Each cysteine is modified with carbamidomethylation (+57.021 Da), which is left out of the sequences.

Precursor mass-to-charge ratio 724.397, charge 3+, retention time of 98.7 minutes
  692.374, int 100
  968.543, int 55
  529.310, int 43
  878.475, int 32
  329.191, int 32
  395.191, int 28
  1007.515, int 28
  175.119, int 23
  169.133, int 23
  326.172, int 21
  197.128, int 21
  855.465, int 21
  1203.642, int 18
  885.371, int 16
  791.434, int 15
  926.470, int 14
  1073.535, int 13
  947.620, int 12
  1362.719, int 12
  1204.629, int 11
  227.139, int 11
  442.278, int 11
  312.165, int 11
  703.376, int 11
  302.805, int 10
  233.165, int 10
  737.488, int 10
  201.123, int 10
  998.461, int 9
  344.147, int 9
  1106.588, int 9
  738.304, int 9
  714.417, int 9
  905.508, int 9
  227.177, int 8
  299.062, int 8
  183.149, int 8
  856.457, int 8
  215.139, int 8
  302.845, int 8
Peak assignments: y1 +R at 175.119 | y8 at 1007.515 | y9 +V at 1106.588 | y10 +P at 1203.642 | b8 at 968.543 | b12-NH3 at 1362.719
Putative peptide: FPNLSRPRPVSQRMSRSR
Match probability: 60%
Alternative assignments: something else (40%)

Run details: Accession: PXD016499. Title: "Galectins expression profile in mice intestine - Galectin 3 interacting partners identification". The biological material was derived from Mus musculus. Recorded for this sample: strain: C57BL/6; material: jejunum enterocytes. The proteins underwent trypsin digestion. Spectra were acquired by HCD fragmentation.